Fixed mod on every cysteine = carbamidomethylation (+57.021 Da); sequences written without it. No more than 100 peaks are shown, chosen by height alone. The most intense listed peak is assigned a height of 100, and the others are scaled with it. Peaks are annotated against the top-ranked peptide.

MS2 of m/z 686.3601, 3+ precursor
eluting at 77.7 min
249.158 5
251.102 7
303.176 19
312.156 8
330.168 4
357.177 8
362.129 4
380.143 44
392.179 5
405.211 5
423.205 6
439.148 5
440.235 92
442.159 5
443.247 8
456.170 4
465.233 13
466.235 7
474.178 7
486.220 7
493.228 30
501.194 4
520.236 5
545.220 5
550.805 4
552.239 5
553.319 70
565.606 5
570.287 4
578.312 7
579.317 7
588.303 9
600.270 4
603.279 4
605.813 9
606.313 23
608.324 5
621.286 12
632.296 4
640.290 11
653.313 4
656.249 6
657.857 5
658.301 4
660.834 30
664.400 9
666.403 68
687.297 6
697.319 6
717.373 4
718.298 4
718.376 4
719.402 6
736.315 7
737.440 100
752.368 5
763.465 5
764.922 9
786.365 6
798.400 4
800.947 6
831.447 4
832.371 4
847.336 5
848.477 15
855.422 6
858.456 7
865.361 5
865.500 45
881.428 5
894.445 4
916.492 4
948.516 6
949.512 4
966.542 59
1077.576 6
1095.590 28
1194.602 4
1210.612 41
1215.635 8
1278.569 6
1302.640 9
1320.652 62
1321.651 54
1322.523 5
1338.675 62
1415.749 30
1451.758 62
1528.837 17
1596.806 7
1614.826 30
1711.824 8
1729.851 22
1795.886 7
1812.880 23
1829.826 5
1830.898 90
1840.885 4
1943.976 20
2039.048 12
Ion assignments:
y_2	303.176
y_3	440.235
y_4	553.319
y_5	666.403
y_6	737.440
y_7	865.500
y_8	966.542
y_9	1095.590
y_10	1210.612
y_10++	605.813
y_11	1338.675
y_12	1451.758
y_13	1614.826
y_14	1729.851
y_15	1830.898
y_16	1943.976
b_4	443.247
b_5	606.313
b_6	719.402
y_3-NH3	423.205
y_7-NH3	848.477
y_9-H2O	1077.576
y_11-H2O++	660.834
y_12-H2O++	717.373
y_13-H2O	1596.806
y_14-H2O	1711.824
y_15-H2O	1812.880
b_5-H2O	588.303
internal-LTD-H2O	312.156
internal-LTD	330.168
internal-LQD	357.177
internal-TDY	380.143
internal-DYL	392.179
internal-YLQ	405.211
internal-LQDE	486.220
internal-LTDY	493.228
internal-DYLQ	520.236
Potential peptides:
#1 ILTDYLQDETQALIHQR [confident]
Modified residues: none; Precursor mass error: -0.2 ppm; Matched intensity: 68%; Bond coverage: 15 of 16; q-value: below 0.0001; Order not shown by the fragments: Q16-R17
Another precursor seems to contribute: TGDADAITVDAEHVYLAGLK (3+), giving y_6 664.400, y_7 763.465, y_11 1215.635, y_13 1415.749, y_14 1528.837

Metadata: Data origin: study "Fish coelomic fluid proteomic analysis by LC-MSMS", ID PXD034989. The peptides result from digestion with trypsin. Run on timsTOF Pro.